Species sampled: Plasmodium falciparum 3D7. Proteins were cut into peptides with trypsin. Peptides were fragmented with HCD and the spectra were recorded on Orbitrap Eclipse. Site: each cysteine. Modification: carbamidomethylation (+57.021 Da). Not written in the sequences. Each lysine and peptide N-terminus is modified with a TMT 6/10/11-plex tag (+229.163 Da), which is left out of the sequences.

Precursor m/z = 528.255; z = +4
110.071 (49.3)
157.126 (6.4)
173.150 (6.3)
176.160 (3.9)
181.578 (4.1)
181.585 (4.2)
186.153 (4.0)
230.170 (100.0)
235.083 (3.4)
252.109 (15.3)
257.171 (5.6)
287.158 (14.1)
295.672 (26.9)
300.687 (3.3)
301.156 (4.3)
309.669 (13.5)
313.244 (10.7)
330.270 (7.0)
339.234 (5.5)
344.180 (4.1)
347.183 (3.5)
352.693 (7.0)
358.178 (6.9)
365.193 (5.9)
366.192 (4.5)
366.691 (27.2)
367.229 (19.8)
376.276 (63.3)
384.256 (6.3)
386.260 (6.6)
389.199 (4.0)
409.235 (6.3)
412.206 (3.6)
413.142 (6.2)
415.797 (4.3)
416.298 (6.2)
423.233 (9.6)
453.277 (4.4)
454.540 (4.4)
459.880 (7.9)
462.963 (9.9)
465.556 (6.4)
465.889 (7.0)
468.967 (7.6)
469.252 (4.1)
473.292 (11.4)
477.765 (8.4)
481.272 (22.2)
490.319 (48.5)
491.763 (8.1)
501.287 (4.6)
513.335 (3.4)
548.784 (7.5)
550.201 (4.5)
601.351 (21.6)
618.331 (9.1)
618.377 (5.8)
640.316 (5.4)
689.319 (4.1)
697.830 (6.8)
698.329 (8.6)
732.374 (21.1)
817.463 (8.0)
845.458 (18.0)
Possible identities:
1) HNHNIHNS(+79.97)NDQNK (firm, 99%)
Molecular formula: C78[13C]8H135N28[15N]2O30P; Monoisotopic mass: 2108.9907 Da; Bonds covered: 10 of 12; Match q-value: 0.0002; Protein's organism: Plasmodium falciparum; Neutral mass: 2108.991 Da; Order not shown by the fragments: S8-D10
Interpreted peaks: imm H (110.07), cleaved tag (230.17), internal NH (252.11), b3-NH3^2 (301.16), b3^2 (309.67), a1 (339.23), b4-NH3^2 (358.18), internal HNI (365.19), b7^3 (366.19), b4^2 (366.69), b1 (367.23), y1 (376.28), b5^2 (423.23), a2 (453.28), y2-NH3 (473.29), b2 (481.27), y2 (490.32), b6^2 (491.76), b7^2 (548.78), y3-NH3 (601.35), b3 (618.33), y3 (618.38), b9-H3PO4^2 (640.32), b10-H3PO4^2 (697.83), b10-H3PO4^2 M+1 (698.33), b4 (732.37), a5 (817.46), b5 (845.46)